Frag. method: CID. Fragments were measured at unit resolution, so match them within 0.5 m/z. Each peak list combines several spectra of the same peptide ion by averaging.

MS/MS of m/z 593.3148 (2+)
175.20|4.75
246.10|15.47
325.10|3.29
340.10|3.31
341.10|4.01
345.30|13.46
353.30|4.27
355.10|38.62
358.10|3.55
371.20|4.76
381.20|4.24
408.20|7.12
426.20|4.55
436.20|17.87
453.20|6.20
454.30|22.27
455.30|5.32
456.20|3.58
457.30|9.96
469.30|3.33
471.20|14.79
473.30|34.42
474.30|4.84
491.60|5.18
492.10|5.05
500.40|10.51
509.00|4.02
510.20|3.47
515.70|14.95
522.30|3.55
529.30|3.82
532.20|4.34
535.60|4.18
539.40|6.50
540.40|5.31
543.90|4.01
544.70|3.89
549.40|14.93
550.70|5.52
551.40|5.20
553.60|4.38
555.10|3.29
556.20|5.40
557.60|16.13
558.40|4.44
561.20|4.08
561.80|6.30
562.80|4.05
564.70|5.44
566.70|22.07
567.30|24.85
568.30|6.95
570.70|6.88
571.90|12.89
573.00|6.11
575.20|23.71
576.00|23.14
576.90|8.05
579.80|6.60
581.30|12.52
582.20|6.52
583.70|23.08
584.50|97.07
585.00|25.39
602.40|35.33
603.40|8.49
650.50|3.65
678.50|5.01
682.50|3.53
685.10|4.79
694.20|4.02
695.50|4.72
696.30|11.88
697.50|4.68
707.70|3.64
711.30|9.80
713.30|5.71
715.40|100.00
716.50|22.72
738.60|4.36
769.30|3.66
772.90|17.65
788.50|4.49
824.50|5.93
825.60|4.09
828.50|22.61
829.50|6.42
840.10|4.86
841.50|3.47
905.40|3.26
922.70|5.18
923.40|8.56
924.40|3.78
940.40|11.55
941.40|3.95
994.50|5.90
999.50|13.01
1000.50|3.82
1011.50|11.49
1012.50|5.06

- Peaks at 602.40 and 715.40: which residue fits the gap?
  The interval measures 113.00 and matches leucine or isoleucine (L/I), residue mass 113.08.

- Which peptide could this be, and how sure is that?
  {"GEGNLLEQVAR": 0.99}

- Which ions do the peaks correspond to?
  175.20 is y1, 246.10 is y2, 340.10 is b4-18, 341.10 is b4-17, 345.30 is y3, 358.10 is b4, 453.20 is b5-18, 454.30 is b5-17, 471.20 is b5, 473.30 is y4, 474.30 is y4 isotope, 500.40 is y9^2+, 567.30 is b6-17, 568.30 is b6-17 isotope, 584.50 is prec-18^2+, 602.40 is y5, 603.40 is y5 isotope, 696.30 is b7-17, 713.30 is b7, 715.40 is y6, 716.50 is y6 isotope, 828.50 is y7, 829.50 is y7 isotope, 841.50 is b8, 923.40 is b9-17, 940.40 is b9, 941.40 is b9 isotope, 994.50 is b10-17, 999.50 is y9, 1000.50 is y9 isotope, 1011.50 is b10, 1012.50 is b10 isotope

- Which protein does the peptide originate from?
  Mitochondrial import inner membrane translocase subunit tim54 (tim54, O94624), residues 104 to 114.

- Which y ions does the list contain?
  y1, y2, y3, y4, y5, y6, y7 and y9.